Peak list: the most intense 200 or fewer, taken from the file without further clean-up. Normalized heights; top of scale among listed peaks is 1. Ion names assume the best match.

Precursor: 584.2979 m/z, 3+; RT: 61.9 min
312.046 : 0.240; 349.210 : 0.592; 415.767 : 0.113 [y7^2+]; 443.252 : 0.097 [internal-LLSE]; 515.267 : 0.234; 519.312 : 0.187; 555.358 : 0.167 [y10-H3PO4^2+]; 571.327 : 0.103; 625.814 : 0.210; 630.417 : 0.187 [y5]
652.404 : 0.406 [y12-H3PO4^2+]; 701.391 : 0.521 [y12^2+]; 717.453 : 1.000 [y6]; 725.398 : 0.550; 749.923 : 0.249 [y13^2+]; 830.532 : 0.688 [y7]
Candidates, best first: {"AT[Phospho]PPPS[Phospho]PLLSELLKK": "90%"}
Calculated mass: 1749.8719 Da
Cleavages seen: 5 of 14
Order not fixed by the main ion series: A1-T2, P4-L8, E11-K15

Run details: Species of origin: Homo sapiens. Sample details: strain: P31/FUJ; material: acute myeloid leukaemia cell line cells; health: acute myeloid leukaemia; extract: phosphopeptide enrichment (TiO2). The digest was prepared with trypsin. Acquisition instrument: Q Exactive.